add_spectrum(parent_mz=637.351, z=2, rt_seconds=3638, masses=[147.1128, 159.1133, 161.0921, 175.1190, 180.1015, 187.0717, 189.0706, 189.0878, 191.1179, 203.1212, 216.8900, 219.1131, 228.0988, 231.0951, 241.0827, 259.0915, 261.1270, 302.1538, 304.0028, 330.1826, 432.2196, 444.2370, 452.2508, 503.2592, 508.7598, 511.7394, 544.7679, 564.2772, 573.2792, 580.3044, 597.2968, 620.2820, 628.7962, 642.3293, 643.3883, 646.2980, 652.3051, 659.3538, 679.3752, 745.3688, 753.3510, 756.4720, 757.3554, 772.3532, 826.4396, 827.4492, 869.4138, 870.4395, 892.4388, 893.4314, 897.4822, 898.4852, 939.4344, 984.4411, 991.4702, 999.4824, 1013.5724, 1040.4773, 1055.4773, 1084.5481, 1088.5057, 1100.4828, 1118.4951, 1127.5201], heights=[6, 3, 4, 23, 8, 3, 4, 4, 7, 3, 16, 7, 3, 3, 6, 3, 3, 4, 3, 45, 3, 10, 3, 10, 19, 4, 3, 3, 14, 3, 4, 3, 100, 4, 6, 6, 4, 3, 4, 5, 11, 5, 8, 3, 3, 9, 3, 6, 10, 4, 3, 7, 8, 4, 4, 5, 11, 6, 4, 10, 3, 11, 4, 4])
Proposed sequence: LM[+15.9949]EQLANLAVR - 90%
Modified residues: oxidation on M2
Molecular formula: C54H96N16O17S
Theoretical neutral mass: 1272.6860 Da
Explained intensity: 9%
Cleavages seen: 4 of 10
Protein: TBC1 domain family member 9B (TBC1D9B, A7MBG5)
Taxon: Bos taurus
Observed mass: 1272.687 Da
Residues the ladder does not order: L1-M2, E3-Q4, A6-V10
Explained peaks:
ion	m/z
y1+	175.12
y9+	1013.57
y6+	643.39
y7+	756.47
b2+	261.13
Another precursor seems to contribute: STGEAFVQFASK (2+, m/z 636.32): y1+ 147.11, b2+ 189.09, y4+ 452.25, y5+ 580.30, y6+ 679.38, y7+ 826.44, y8+ 897.48

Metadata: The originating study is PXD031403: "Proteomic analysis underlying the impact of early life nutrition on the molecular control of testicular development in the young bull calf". The biological material was derived from Bos taurus. Recorded for this sample: material: testes parenchyma. Proteolytic enzyme: trypsin. Instrument used: Q Exactive. Fragmentation used: HCD.